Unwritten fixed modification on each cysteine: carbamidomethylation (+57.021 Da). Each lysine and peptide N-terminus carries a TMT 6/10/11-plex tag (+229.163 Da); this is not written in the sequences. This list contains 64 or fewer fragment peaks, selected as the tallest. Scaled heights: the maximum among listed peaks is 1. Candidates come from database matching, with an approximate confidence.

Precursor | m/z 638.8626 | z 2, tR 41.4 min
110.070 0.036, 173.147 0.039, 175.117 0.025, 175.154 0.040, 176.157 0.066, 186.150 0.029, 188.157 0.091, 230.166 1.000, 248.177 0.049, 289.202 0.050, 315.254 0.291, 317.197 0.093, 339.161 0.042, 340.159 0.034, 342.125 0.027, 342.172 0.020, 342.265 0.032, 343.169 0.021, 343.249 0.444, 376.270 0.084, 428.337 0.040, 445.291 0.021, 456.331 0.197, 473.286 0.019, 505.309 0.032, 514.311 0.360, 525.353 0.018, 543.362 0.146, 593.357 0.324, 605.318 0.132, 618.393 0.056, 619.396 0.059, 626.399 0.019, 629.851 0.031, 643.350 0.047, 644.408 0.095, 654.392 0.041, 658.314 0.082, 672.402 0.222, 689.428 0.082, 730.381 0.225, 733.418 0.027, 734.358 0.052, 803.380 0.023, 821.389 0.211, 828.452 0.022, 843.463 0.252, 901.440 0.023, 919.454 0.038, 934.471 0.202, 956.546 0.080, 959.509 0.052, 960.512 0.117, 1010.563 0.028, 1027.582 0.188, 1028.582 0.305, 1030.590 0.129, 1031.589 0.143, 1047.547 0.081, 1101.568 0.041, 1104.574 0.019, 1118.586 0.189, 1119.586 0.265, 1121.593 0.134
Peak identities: tag ion = 230.166, b1 = 343.249, a1 = 315.254, b4 = 672.402, y5 = 821.389, y6 = 934.471, b2 = 456.331, b3 = 543.362, y3 = 605.318, a4 = 644.408, y1 = 376.270, y4 = 734.358, b4-H2O = 654.392, a2 = 428.337, parent-H2O++ = 629.851, y5-H2O = 803.380, y2 = 445.291, b3-H2O = 525.353
Candidate: IISECS[Dehydrated]K - high, 85% / something else - very low, 15%
Elemental formula: C50[13C]8H99N11[15N]2O16S | Monoisotopic mass: 1275.7263 Da | Mass error: -12.2 ppm | Matched intensity: 44% | Bonds covered: 6 of 6 | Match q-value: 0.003 | Observed mass: 1275.711 Da | Residues whose order the peaks leave open: none

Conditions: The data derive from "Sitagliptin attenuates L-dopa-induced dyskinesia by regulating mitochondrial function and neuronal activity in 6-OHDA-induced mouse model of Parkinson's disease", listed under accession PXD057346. The sample comes from Mus musculus. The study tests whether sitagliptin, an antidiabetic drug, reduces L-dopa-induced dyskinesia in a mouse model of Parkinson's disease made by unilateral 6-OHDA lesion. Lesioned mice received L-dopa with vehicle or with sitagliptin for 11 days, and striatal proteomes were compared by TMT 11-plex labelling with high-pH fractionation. The proteins were cleaved with trypsin. The instrument was Orbitrap Exploris 240, and the fragmentation method was HCD.